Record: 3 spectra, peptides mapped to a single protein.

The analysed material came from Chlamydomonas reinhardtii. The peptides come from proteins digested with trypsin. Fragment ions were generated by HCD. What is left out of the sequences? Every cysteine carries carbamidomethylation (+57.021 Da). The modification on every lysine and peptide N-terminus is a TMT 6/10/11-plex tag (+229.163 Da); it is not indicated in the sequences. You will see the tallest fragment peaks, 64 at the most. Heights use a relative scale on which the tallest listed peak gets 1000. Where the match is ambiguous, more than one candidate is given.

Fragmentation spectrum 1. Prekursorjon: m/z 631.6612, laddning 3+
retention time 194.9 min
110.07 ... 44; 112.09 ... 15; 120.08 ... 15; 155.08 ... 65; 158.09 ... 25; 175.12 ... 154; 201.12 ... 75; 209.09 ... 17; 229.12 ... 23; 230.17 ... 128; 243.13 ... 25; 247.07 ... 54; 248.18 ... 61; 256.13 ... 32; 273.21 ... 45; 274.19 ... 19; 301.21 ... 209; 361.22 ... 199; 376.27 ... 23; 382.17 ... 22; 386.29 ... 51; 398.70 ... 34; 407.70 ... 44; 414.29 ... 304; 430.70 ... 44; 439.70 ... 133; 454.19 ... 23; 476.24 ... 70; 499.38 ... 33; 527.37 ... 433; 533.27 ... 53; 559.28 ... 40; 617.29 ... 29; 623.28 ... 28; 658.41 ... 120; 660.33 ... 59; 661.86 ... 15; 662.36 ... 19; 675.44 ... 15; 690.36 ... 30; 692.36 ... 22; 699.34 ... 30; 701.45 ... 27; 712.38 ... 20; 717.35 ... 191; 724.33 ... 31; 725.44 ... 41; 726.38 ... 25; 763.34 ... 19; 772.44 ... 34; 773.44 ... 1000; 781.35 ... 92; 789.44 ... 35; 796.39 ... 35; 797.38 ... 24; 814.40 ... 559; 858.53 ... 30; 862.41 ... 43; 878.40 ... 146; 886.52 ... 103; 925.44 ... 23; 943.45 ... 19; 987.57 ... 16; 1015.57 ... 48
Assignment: AILMDLEPGTM(+15.99)DSVR - 0.99
Ion assignments: b5 773.44, y8-64 814.40, b3 527.37, b2 414.29, b1 301.21, y3 361.22, y7-64 717.35, y1 175.12, y8 878.40, y8(2+) 439.70, tag ion 230.17, b4 658.41, b6 886.52, y7 781.35, internal-DL-28 201.12, y4 476.24, internal-PG 155.08, y6-64 660.33, internal-MD 247.07, a2 386.29, b7 1015.57, a1 273.21, y8-64(2+) 407.70, y8-18(2+) 430.70, y5-64 559.28, a3 499.38, internal-PGT 256.13, y6 724.33, a6 858.53, y5 623.28, internal-LE 243.13, y1-17 158.09, internal-DL 229.12, y7-18(2+) 382.17, y2 274.19, y9-64 943.45, y7-18 763.34, a7 987.57, imm. R-17 112.09

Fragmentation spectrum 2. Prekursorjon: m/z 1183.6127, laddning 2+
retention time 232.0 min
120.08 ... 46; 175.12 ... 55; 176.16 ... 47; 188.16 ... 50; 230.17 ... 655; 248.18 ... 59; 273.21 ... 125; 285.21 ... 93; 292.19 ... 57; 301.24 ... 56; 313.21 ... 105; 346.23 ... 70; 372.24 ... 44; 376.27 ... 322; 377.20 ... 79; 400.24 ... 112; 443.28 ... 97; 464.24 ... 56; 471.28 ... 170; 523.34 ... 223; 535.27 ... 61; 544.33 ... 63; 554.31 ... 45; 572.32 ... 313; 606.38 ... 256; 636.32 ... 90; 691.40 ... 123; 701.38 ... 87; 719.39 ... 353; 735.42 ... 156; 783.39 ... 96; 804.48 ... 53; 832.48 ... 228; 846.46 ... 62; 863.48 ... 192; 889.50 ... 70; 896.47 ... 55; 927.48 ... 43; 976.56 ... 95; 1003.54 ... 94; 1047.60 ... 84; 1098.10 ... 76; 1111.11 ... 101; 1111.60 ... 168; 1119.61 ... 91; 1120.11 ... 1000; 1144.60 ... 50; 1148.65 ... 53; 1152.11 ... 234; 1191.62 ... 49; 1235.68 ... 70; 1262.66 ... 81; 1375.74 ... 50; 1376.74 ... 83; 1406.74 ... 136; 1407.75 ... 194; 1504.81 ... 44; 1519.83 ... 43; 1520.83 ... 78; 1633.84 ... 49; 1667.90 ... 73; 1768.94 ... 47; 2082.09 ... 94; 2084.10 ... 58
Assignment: M(+15.99)SATFIGNSTAIQEM(+15.99)FK - 0.99
Ion assignments: tag ion 230.17, b5-64 719.39, y1 376.27, b4-64 572.32, y3-64 606.38, b6-64 832.48, y2 523.34, y11-64 M+1 1407.75, y5-64 863.48, b3-64 471.28, y7 1111.60, y4-64 735.42, y11-64 1406.74, b2-64 400.24, b5 783.39, y6-64 976.56, b8-64 1003.54, b4 636.32, y7-64 1047.60, b12-64 M+1 1376.74, b11-64 1262.66, b1 377.20, y12-64 M+1 1520.83, y9-64 1235.68, b7-64 889.50, b3 535.27, b2 464.24, b6 896.47, y8-64 1148.65, b12-64 1375.74, b10-64 1191.62, imm. F 120.08, y5 927.48, y12-64 1519.83

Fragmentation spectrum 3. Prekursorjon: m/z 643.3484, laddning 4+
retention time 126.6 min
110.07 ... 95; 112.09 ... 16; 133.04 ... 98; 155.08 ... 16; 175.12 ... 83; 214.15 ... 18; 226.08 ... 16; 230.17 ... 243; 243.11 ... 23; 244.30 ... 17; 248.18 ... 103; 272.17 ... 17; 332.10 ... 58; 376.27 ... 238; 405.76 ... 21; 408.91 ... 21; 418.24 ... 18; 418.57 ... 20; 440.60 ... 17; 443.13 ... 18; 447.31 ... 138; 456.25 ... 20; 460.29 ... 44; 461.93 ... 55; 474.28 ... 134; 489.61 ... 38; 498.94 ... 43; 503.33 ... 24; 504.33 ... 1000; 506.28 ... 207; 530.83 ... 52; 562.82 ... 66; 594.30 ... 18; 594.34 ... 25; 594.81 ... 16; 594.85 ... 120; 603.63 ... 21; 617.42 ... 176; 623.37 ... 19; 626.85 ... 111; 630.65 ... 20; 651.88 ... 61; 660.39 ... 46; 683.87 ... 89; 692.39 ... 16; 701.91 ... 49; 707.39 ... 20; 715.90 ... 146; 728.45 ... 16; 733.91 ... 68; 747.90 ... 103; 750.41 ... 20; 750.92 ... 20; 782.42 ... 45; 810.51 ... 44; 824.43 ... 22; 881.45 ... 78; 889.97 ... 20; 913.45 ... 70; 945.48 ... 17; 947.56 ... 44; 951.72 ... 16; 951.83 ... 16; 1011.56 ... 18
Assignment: M(+15.99)REIVHIQGGQCGNQIGAK - 0.99
Ion assignments: y3 504.33, tag ion 230.17, y1 376.27, b6(2+) 506.28, y4 617.42, y2 447.31, b8(2+) 626.85, b11(2+) 747.90, imm. C(cam) 133.04, imm. H 110.07, b10(2+) 683.87, b14(2+) 913.45, b7(2+) 562.82, internal-CGN 332.10, b5-64 810.51, b6-64 947.56, b11(3+) 498.94, internal-NQ 243.11, b10(3+) 456.25, b8(3+) M+1 418.57, b6 1011.56, b8(3+) 418.24, imm. R-17 112.09, y5-17 728.45

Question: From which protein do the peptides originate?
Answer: Tubulin beta-1/beta-2 chain (TUBB1, P04690).

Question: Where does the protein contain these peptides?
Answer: MREIVHIQGGQCGNQIGAK (1-19), AILMDLEPGTMDSVR (63-77), MSATFIGNSTAIQEMFK (363-379).

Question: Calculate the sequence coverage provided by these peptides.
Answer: The sequence coverage is 51 of 443 residues, equal to 12%.